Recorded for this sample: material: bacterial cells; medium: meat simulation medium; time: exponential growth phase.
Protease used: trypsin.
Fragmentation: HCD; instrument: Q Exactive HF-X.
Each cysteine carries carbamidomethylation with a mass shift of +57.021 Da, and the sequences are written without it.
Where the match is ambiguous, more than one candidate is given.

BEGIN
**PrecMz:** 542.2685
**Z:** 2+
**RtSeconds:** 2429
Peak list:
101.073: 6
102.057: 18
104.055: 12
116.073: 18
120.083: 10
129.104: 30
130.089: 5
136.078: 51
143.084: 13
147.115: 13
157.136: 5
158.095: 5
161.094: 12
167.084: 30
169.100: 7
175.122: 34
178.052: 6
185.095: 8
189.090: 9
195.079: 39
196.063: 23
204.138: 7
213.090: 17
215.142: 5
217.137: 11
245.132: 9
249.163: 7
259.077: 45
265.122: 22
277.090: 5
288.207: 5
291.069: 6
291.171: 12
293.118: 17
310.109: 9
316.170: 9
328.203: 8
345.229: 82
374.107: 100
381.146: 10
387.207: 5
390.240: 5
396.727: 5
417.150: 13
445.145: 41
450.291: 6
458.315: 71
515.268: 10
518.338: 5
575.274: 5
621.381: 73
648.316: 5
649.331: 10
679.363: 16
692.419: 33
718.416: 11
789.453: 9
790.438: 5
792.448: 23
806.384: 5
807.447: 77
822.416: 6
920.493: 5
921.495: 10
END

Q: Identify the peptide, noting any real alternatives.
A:
  EM(+15.99)DAYIGLR (99%)

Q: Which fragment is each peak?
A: {"175.122": "y1", "288.207": "y2", "345.229": "y3", "458.315": "y4", "621.381": "y5", "692.419": "y6", "807.447": "y7", "277.090": "b2", "158.095": "y1-NH3", "328.203": "y3-NH3", "213.090": "b2-CH4SO", "259.077": "b2-H2O", "374.107": "b3-H2O", "445.145": "b4-H2O", "102.057": "a1", "104.055": "Imm-M", "136.078": "Imm-Y"}

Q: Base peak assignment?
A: The signal at m/z 374.107 corresponds to b3-H2O, namely the first 3 residues (EMD), charge 1+ after loss of water.

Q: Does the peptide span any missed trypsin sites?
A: Missed cleavages: none.

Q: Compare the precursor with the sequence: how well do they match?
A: That is an error of +14.6 ppm, since the calculated m/z is 542.2606.